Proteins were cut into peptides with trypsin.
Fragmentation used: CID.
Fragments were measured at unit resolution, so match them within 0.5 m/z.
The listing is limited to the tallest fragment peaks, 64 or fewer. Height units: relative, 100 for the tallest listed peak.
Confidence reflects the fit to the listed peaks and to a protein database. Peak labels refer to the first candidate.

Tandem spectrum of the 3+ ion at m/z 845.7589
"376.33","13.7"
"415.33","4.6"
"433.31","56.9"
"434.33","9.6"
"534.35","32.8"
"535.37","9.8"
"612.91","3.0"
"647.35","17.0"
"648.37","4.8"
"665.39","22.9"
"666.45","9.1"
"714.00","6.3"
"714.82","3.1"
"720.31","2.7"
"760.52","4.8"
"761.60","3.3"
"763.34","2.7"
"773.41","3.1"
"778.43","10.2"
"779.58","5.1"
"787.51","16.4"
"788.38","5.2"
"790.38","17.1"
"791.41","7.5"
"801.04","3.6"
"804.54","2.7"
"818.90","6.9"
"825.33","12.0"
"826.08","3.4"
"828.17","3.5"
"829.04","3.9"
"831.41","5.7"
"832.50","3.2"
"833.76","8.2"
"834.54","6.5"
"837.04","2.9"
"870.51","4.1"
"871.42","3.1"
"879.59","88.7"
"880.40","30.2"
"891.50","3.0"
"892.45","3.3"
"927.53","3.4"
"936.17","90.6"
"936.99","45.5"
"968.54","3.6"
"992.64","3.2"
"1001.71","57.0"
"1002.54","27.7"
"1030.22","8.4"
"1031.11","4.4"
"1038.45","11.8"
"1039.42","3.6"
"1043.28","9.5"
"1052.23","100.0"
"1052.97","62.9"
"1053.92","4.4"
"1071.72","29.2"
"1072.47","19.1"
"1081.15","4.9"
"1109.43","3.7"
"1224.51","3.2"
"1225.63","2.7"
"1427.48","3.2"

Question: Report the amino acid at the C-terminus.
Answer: Lysine, symbol K.

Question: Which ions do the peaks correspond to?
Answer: 376.33 y1 +K(+229.16) | 433.31 y2 +G | 534.35 y3 +T | 665.39 y4 +M | 778.43 y5 +L | 790.38 b5 | 891.50 b6 +T | 1038.45 b7 +M(+15.99) | 1109.43 b8 +A | 1224.51 b9 +D | 787.51 b12 2+ +SDF | 879.59 b14 2+ +LA | 936.17 b15 2+ +L | 1001.71 b16 2+ +M | 1052.23 b17 2+ +T | 415.33 y2-H2O | 760.52 y5-H2O | 831.41 y6-H2O | 870.51 b14-H2O 2+ | 992.64 b16-H2O 2+ | 1043.28 b17-H2O 2+ | 1071.72 b18-H2O 2+ | 434.33 y2 isotope | 535.37 y3 isotope | 666.45 y4 isotope | 779.58 y5 isotope | 791.41 b5 isotope | 1039.42 b7 isotope | 1225.63 b9 isotope

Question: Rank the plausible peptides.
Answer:
#1 (+229.16)-ADC(+57.02)TITM(+15.99)ADSDFLALMTGK(+229.16) (99%)

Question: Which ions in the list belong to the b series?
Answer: b5, b6, b7, b8, b9, b12, b14, b15, b16 and b17.

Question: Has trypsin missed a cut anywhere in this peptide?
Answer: None present.